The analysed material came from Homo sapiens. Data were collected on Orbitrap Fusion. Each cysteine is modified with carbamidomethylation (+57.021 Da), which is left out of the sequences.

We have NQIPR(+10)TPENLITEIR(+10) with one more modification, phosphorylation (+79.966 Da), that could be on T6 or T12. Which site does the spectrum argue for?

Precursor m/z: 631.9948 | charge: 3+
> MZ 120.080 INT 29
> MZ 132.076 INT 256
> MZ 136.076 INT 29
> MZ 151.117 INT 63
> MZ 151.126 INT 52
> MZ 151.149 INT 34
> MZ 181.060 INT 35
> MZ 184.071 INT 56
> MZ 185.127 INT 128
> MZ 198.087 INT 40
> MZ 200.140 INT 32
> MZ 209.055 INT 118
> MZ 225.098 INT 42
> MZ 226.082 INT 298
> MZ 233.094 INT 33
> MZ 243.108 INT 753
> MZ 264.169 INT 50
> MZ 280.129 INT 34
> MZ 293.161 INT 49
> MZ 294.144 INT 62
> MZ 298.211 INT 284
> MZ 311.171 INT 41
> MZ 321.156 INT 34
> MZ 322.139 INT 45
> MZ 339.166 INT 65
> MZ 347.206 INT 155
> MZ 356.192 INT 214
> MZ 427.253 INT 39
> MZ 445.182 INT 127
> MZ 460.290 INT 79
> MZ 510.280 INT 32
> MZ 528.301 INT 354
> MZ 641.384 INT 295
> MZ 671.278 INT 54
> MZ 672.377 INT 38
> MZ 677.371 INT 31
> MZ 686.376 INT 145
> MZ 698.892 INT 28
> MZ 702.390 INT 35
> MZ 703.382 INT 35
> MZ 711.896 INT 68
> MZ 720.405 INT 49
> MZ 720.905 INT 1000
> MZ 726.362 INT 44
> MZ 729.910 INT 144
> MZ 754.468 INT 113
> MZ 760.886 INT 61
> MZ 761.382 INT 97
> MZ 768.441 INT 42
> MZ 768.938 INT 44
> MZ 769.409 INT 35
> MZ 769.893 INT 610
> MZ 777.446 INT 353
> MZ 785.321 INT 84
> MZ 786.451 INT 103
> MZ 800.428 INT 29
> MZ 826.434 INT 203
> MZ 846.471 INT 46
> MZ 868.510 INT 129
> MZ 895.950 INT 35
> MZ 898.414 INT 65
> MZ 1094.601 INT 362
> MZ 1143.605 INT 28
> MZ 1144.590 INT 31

Site = T6; peptide = NQIPR(+10)T(ph)PENLITEIR(+10). ion(s): y4 at 528.301, y5 at 641.384 and y9 at 1094.601 | fits: T6 | does not fit: T12.

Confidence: very high, 99%
Matched peaks: y12-H3PO4++ = 720.905 | b2 = 243.108 | y12++ = 769.893 | y9 = 1094.601 | y4 = 528.301 | y13-H3PO4++ = 777.446 | b2-NH3 = 226.082 | y5 = 641.384 | y2 = 298.211 | b3 = 356.192 | y13++ = 826.434 | y7 = 868.510 | y1 = 185.127 | int PR(+10)T(ph) = 445.182 | y6 = 754.468 | y12-NH3++ = 761.382 | int PR(+10)T(ph)PEN = 785.321 | b3-NH3 = 339.166 | y12-H2O++ = 760.886 | int PR(+10)T(ph)PE = 671.278 | int PR(+10) = 264.169 | b2-H2O = 225.098 | y3 = 427.253 | y11-H3PO4++ = 672.377 | b6-H3PO4 = 702.390